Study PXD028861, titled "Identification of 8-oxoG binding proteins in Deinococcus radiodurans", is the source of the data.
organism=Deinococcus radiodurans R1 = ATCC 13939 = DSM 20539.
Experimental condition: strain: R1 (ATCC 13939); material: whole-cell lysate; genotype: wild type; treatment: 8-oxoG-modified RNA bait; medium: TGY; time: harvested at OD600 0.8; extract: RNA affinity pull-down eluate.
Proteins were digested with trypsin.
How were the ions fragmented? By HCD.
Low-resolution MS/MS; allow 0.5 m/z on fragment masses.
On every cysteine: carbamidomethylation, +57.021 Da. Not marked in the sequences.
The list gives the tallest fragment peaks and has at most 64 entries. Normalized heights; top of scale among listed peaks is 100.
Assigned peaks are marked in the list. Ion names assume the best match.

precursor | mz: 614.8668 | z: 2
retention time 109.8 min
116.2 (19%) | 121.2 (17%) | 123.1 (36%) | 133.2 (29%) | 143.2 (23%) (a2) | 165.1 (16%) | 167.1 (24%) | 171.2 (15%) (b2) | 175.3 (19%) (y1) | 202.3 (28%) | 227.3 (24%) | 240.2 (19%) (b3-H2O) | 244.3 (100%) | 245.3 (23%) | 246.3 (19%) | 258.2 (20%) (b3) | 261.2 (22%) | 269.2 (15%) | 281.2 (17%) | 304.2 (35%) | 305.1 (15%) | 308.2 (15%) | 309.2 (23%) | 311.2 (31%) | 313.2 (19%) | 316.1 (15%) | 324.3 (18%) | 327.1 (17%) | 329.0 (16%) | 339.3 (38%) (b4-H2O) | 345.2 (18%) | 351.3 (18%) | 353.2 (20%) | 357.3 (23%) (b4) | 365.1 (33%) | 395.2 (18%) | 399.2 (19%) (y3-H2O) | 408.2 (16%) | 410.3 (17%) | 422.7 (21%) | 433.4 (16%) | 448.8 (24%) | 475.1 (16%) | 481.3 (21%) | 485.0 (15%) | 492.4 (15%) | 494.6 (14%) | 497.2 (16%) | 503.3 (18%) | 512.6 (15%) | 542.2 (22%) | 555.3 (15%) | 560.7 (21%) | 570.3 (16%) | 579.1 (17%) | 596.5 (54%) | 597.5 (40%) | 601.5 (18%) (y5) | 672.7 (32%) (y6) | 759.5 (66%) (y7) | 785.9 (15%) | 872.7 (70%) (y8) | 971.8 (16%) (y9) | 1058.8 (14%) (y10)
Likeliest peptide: GLSVLSALAELR - 0.99
Mods: none; Monoisotopic mass: 1227.7187 Da; Precursor mass error: +0.3 ppm; Explained intensity: 26%; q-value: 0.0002; From protein: Transcriptional regulator (DR_1156, Q9RV73); Measured neutral mass: 1227.719 Da; Order not shown by the fragments: G1-L2, L8-L11